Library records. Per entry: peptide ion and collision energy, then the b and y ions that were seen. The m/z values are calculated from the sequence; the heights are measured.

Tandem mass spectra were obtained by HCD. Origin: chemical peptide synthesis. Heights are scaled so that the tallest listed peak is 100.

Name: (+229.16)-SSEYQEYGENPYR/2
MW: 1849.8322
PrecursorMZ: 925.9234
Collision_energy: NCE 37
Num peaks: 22
175.12 74 y1
317.20 45 b1
338.18 4 y2
404.23 29 b2
435.24 64 y3
533.28 100 b3
549.28 83 y4
678.32 10 y5
696.34 58 b4
735.34 26 y6
824.40 68 b5
898.41 69 y7
953.44 96 b6
1027.45 26 y8
1116.50 29 b7
1155.51 25 y9
1173.53 27 b8
1302.57 34 b9
1318.57 42 y10
1416.61 33 b10
1447.61 12 y11
1534.64 27 y12

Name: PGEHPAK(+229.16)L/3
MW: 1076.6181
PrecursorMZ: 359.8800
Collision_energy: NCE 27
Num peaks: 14
132.10 6 y1
155.08 7 b2
211.10 14 b4++
259.62 10 b5++
284.12 17 b3
295.14 13 b6++
329.23 73 y4++
397.76 12 y5++
421.18 74 b4
473.77 9 b7++
489.36 100 y2
490.79 40 y7++
560.40 58 y3
657.45 76 y4

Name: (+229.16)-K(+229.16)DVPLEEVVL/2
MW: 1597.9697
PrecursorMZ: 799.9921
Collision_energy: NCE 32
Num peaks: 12
231.17 3 y2
506.33 6 b5++
570.86 18 b6++
635.38 100 b7++
684.91 60 b8++
702.46 6 b2
734.44 14 b9++
801.52 5 b3
1011.66 1 b5
1140.70 1 b6
1269.75 3 b7
1368.81 1 b8

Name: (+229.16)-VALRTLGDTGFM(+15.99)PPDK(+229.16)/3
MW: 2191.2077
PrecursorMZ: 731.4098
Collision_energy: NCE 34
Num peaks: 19
294.68 19 y3++
329.24 11 b1
335.23 6 b4++
343.21 89 y4++
376.28 75 y1
400.28 6 b2
416.73 6 y5++
491.30 8 y2
513.36 3 b3
528.32 100 b8++
578.85 6 b9++
588.36 44 y3
607.36 14 b10++
680.89 47 b11++
685.41 83 y4
754.41 31 b12++
908.98 3 b15++
1055.64 6 b8
1137.58 3 y8

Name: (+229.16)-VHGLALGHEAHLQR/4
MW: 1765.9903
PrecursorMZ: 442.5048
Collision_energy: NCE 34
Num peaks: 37
175.12 50 y1
233.65 100 b2++
262.16 77 b3++
277.16 23 y4++
303.18 21 y2
312.68 11 y5++
316.50 3 y8+++
318.71 47 b4++
329.24 53 b1
338.87 9 b8+++
354.22 41 b5++
377.20 3 y6++
381.89 8 b9+++
410.77 5 b6++
416.26 39 y3
439.28 14 b7++
445.73 47 y7++
466.30 23 b2
474.24 65 y8++
480.26 9 y13+++
507.81 12 b8++
523.32 76 b3
530.79 30 y9++
553.32 41 y4
566.30 50 y10++
572.33 14 b9++
607.85 8 b10++
622.85 9 y11++
624.36 48 y5
636.40 12 b4
651.36 9 y12++
707.44 14 b5
753.40 45 y6
820.52 6 b6
877.55 12 b7
890.46 3 y7
947.48 14 y8

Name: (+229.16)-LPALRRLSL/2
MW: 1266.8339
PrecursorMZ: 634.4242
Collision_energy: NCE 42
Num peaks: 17
132.10 4 y1
219.13 7 y2
343.25 100 b1
390.77 5 b5++
440.31 7 b2
463.30 17 y8++
468.82 14 b6++
488.32 22 y4
511.34 23 b3
525.36 3 b7++
568.88 16 b8++
624.43 15 b4
644.42 5 y5
757.50 2 y6
780.53 4 b5
828.54 2 y7
925.59 46 y8

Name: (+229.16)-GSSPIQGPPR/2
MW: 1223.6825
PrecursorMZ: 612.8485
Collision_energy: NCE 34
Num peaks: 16
175.12 26 y1
272.17 8 y2
287.19 26 b1
369.22 23 y3
374.22 33 b2
426.25 42 y4
461.26 74 b3
554.30 17 y5
667.39 7 y6
671.39 61 b5
764.44 53 y7
799.45 85 b6
851.47 17 y8
856.47 100 b7
938.51 20 y9
1050.58 8 b9

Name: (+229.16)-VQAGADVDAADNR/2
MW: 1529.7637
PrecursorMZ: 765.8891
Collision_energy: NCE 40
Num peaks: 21
175.12 22 y1
289.16 100 y2
329.24 34 b1
404.19 3 y3
457.30 29 b2
475.23 3 y4
528.33 11 b3
546.26 46 y5
585.36 11 b4
656.39 7 b5
661.29 3 y6
760.36 15 y7
771.42 28 b6
870.49 3 b7
875.39 2 y8
985.52 12 b8
1003.44 3 y10
1056.55 2 b9
1074.48 3 y11
1202.54 2 y12
1242.62 2 b11

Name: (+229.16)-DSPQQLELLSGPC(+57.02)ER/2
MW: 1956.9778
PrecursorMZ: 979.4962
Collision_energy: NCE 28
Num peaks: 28
175.12 32 y1
304.16 5 y2
345.20 100 b1
432.23 71 b2
464.19 1 y3
529.28 1 b3
561.24 11 y4
618.27 27 y5
657.34 15 b4
705.30 39 y6
763.89 5 y13++
785.40 22 b5
807.40 3 y14++
818.38 20 y7
898.48 21 b6
931.47 29 y8
1027.53 29 b7
1060.51 16 y9
1140.61 15 b8
1173.59 10 y10
1253.69 17 b9
1301.65 5 y11
1340.73 8 b10
1397.75 3 b11
1429.71 2 y12
1526.76 11 y13
1613.80 8 y14
1783.87 1 b14

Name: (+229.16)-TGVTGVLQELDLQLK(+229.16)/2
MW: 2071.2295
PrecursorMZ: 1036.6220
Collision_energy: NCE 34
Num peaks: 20
331.22 18 b1
376.28 73 y1
388.24 26 b2
487.31 85 b3
489.36 50 y2
588.36 39 b4
617.42 37 y3
645.38 27 b5
730.50 100 y4
744.45 82 b6
845.53 40 y5
857.53 39 b7
958.61 41 y6
985.59 24 b8
1087.66 24 y7
1114.63 49 b9
1215.71 24 y8
1328.80 52 y9
1342.74 66 b11
1585.94 22 y12

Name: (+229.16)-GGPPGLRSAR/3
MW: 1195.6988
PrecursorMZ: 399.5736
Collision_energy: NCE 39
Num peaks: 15
175.12 27 y1
246.16 3 y2
287.19 4 b1
301.69 1 y5++
333.19 12 y3
344.21 100 b2
378.73 3 y7++
427.25 7 y8++
432.77 5 b7++
441.27 6 b3
455.76 8 y9++
476.28 3 b8++
595.34 16 b5
708.42 2 b6
756.45 3 y7